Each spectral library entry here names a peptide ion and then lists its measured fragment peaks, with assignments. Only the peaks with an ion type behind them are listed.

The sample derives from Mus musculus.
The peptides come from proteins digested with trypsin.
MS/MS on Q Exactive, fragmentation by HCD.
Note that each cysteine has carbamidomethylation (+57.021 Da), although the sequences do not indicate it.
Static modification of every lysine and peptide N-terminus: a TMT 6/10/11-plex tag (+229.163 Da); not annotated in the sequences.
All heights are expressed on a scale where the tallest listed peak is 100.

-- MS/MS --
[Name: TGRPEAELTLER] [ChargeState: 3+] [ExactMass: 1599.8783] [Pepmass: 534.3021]
(102.056, 19) "Imm-E"
(112.087, 18) "Imm-R-NH3"
(158.093, 22) "y1-NH3"
(175.119, 100) "y1"
(187.144, 9) "int. LT-CO"
(199.108, 15) "int. PE-CO"
(201.088, 6) "int. EA"
(215.139, 12) "int. LT"
(227.103, 23) "int. PE"
(230.171, 35) "cleaved tag"
(243.134, 10) "int. EL"
(272.674, 23) "b3 2+"
(287.135, 9) "y2-NH3"
(304.163, 10) "y2"
(312.687, 8) "b4-NH3 2+"
(331.219, 10) "b1"
(385.722, 12) "b5 2+"
(388.240, 14) "b2"
(417.246, 6) "y3"
(485.761, 28) "b7 2+"
(518.293, 15) "y4"
(527.314, 43) "b3-NH3"
(542.305, 10) "b8 2+"
(542.806, 12) "b8 2+ M+1"
(583.823, 25) "b9-H2O 2+"
(592.829, 33) "b9 2+"
(631.376, 25) "y5"
(753.408, 9) "b5-NH3"
(760.418, 11) "y6"
(831.458, 14) "y7"
(1057.553, 19) "y9"
Confidence: 0.99

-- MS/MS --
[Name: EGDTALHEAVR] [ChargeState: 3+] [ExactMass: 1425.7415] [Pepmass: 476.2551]
(102.055, 9) "Imm-E"
(110.072, 100) "Imm-H"
(158.093, 9) "y1-NH3"
(175.119, 43) "y1"
(230.170, 27) "cleaved tag"
(257.161, 9) "y2-NH3"
(274.187, 5) "y2"
(306.167, 34) "y5 2+"
(345.224, 32) "y3"
(359.214, 10) "b1"
(456.257, 10) "y4-H2O"
(474.268, 50) "y4"
(531.262, 52) "b3"
(611.327, 24) "y5"
(614.299, 13) "b4-H2O"
(632.308, 32) "b4"
(675.351, 17) "a5"
(703.347, 37) "b5"
(816.431, 8) "b6"
Confidence: 0.99

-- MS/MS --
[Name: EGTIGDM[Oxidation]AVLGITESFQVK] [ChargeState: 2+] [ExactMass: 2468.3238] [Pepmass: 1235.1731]
(120.081, 7) "Imm-F"
(230.171, 100) "cleaved tag"
(231.098, 4) "int. TE"
(331.218, 32) "a1"
(359.213, 41) "b1"
(376.276, 90) "y1"
(416.235, 23) "b2"
(475.345, 43) "y2"
(489.288, 29) "a3"
(499.272, 13) "b3-H2O"
(517.283, 63) "b3"
(586.378, 7) "y3-NH3"
(602.372, 27) "a4"
(603.409, 20) "y3"
(612.356, 8) "b4-H2O"
(630.366, 26) "b4"
(687.389, 16) "b5"
(750.471, 12) "y4"
(774.421, 7) "a6"
(784.403, 3) "b6-H2O"
(802.415, 80) "b6"
(837.505, 21) "y5"
(885.452, 18) "b7-CH4SO"
(949.447, 5) "b7"
(956.489, 31) "b8-CH4SO"
(966.549, 9) "y6"
(1020.486, 12) "b8"
(1027.563, 5) "y17 2+"
(1055.556, 20) "b9-CH4SO"
(1067.596, 18) "y7"
(1119.553, 5) "b9"
(1168.639, 6) "b10-CH4SO"
(1203.169, 7) "p-CH4SO 2+"
(1203.673, 20) "p-CH4SO 2+ M+1"
(1226.659, 4) "p-NH3 2+"
(1237.701, 15) "y9"
(1350.781, 8) "y10"
(1351.787, 9) "y10 M+1"
(1520.878, 4) "y12"
(1603.930, 6) "y13-CH4SO"
Confidence: 0.99

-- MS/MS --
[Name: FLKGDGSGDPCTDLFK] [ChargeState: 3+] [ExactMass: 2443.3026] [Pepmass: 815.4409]
(120.081, 9) "Imm-F"
(230.096, 4) "int. PC-CO"
(230.170, 100) "cleaved tag"
(258.091, 7) "int. PC"
(330.166, 3) "int. TDL"
(349.244, 7) "a1"
(376.276, 47) "y1"
(377.239, 17) "b1"
(424.294, 7) "b3 2+"
(474.166, 7) "int. DPCT"
(490.323, 9) "b2"
(510.319, 61) "b5 2+"
(523.345, 30) "y2"
(582.347, 5) "b7 2+"
(610.856, 4) "b8 2+"
(636.428, 35) "y3"
(643.399, 3) "int. LKGD"
(659.364, 5) "b9-H2O 2+"
(668.370, 76) "b9 2+"
(751.458, 9) "y4"
(852.504, 8) "y5"
(904.946, 4) "b13 2+"
(905.444, 8) "b13 2+ M+1"
(1012.540, 4) "y6"
(1019.630, 5) "b5"
(1109.588, 26) "y7"
(1335.731, 8) "b9"
Confidence: 0.99

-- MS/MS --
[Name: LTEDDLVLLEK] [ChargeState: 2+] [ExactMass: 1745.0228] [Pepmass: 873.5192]
(230.170, 100) "cleaved tag"
(315.260, 20) "a1"
(328.187, 2) "int. DLV"
(343.254, 25) "b1"
(376.276, 43) "y1"
(416.307, 2) "a2"
(426.292, 2) "b2-H2O"
(444.303, 8) "b2"
(461.152, 2) "int. TEDD"
(487.308, 4) "y2-H2O"
(505.319, 24) "y2"
(545.350, 4) "a3"
(573.344, 7) "b3"
(618.402, 21) "y3"
(688.372, 23) "b4"
(731.486, 19) "y4"
(785.388, 2) "b5-H2O"
(803.398, 45) "b5"
(830.557, 7) "y5"
(864.518, 4) "p-H2O 2+"
(916.483, 23) "b6"
(943.639, 11) "y6"
(987.558, 3) "a7"
(1015.552, 23) "b7"
(1058.666, 5) "y7"
(1128.636, 10) "b8"
(1173.693, 2) "y8"
(1241.721, 4) "b9"
(1302.729, 2) "y9"
(1370.758, 2) "b10"
(1403.775, 3) "y10"
(1404.789, 3) "y10 M+1"
Confidence: 0.99